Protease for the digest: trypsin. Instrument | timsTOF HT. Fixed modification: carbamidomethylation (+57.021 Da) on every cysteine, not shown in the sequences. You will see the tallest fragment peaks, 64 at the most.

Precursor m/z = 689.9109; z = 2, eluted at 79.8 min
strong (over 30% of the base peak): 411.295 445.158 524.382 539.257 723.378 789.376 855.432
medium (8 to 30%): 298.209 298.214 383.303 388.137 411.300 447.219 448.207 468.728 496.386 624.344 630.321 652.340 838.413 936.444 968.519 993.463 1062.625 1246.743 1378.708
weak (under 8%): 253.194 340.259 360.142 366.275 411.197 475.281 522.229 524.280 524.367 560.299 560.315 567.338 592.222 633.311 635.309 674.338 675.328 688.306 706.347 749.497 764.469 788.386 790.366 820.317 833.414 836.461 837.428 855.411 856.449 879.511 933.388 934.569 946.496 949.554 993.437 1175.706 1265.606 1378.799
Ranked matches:
1. IALLLPQQGQLAN (prob. 99%)
Formula: C62H107N17O18 | Precursor mass error: +6.7 ppm | Matched intensity: 48% | Bonds covered: 8 of 12 | Cleavage: one end was not made by the enzyme | Residues whose order the peaks leave open: I1-L3, P6-Q7, Q8-G9
Explained peaks: 298.214 -> b3, 340.259 -> LLL internal, 383.303 -> a4, 411.197 -> PQQG internal, 411.295 -> b4, 496.386 -> a5, 524.382 -> b5, 539.257 -> PQQGQ internal, 630.321 -> y6, 652.340 -> PQQGQL internal, 749.497 -> b7, 838.413 -> y8-NH3, 855.432 -> y8, 934.569 -> b9, 968.519 -> y9, 1062.625 -> b10, 1175.706 -> b11, 1246.743 -> b12, 1378.799 -> precursor